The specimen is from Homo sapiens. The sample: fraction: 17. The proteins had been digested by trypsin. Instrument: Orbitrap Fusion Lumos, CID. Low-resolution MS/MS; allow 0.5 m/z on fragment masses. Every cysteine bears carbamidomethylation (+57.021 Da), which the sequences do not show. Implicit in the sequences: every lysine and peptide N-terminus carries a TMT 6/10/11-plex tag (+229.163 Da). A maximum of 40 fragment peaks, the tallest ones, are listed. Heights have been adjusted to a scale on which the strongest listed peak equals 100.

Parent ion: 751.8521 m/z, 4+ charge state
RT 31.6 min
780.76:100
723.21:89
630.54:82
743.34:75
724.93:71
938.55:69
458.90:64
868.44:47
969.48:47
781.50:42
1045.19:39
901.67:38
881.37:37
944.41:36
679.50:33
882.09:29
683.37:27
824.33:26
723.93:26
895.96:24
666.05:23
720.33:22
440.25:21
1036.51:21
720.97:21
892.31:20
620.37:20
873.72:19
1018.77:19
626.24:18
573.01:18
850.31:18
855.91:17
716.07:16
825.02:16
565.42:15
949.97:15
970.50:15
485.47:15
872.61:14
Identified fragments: y(3) +HQR 440.25, y(5) +NE 683.37, y(7) +GQ 868.44, y(8) +T 969.48, y(8)++ 485.47, y(9)++ +C 565.42, y(11)++ +NN 679.50, y(12)++ +S 723.21, y(15)++ +ADD 873.72, y(18)++ +PMD 1045.19, b(4)++ 458.90, b(6)++ +PM 573.01, b(7)++ +D 630.54, b(8)++ +A 666.05, b(11)++ +DDS 824.33, b(12)++ +N 881.37, b(13)++ +N 938.55, b(14)++ +C 1018.77, b(20)+++ 901.67, b(21)+++ +Q 944.41, b(12)-H2O++ 872.61, y(13)++ or b(10)++ 780.76, y(8) isotope 970.50
Leading candidate: VKTEPMDADDSNNCTGQNEHQR (secure)
Molecular formula: C114[13C]8H196N36[15N]2O46S2 | Calculated monoisotopic mass: 3003.3816 Da | Precursor mass error: -0.8 ppm | Explained intensity: 66% | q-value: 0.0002